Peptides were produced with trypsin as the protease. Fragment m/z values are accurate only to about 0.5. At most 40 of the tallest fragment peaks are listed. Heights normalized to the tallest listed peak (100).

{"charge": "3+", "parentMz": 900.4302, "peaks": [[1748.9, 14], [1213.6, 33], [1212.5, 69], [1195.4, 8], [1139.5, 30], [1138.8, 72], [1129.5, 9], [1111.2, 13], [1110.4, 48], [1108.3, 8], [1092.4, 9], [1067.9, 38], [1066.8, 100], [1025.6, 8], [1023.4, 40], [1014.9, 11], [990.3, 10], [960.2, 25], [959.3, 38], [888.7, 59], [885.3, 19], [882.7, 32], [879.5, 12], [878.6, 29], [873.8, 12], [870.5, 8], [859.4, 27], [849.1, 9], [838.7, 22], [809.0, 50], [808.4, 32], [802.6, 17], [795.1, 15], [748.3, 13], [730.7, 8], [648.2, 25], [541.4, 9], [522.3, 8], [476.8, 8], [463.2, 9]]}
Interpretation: EFFGSSQLSQFM[Oxidation]DQVNPLSGVTHK, almost certain
Mods: oxidation on M12
Elemental formula: C119H179N31O39S
Mass error: -0.4 ppm
Explained intensity: 53%
Cleavages seen: 13 of 23
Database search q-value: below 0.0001
Annotated peaks: 463.2 (b4-H2O+) | 476.8 (y9++) | 541.4 (y5+) | 648.2 (y12++) | 795.1 (y14++) | 808.4 (y22+++) | 838.7 (y8+) | 859.4 (y15++) | 959.3 (y17++) | 1023.4 (y18++) | 1066.8 (y19++) | 1108.3 (b20++) | 1110.4 (y20++) | 1129.5 (y21-H2O++) | 1138.8 (y21++) | 1212.5 (y22++)